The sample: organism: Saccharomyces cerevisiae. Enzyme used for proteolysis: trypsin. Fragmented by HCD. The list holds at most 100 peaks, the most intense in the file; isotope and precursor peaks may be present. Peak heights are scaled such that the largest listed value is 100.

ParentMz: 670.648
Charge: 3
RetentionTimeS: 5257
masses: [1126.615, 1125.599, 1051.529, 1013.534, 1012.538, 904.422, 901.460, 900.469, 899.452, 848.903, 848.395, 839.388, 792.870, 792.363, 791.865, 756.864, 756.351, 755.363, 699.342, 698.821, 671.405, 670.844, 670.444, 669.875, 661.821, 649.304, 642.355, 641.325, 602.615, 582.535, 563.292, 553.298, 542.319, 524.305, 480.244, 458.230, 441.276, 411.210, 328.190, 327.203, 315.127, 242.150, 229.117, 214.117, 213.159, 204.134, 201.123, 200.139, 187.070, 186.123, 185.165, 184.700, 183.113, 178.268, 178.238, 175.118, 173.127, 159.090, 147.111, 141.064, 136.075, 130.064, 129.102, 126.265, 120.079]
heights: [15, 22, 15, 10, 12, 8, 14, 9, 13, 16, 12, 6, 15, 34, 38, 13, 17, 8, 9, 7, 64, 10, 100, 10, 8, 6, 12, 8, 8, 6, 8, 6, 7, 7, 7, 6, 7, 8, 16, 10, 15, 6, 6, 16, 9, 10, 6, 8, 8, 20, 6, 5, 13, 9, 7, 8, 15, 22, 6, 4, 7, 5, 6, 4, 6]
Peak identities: y1 = 147.111, y2 = 204.134, y4 = 480.244, y9 = 1051.529, y11++ = 641.325, y12++ = 698.821, y13++ = 756.351, y14++ = 791.865, y15++ = 848.395, b2 = 187.070, b3 = 315.127, b15++ = 839.388, y1-H2O = 129.102, y2-H2O = 186.123, imm F = 120.079, y14++ M+1 = 792.363, y14++ M+2 = 792.870, y15++ M+1 = 848.903
Proposed sequence: ADQLAN[+0.9840]DTENSLKEFEGK
Confidence: 0.65
Runners-up: ADQLAN[+0.9840]DTENSIKEFEGK (confidence 0.30)
The I/L forms fit the peaks equally well.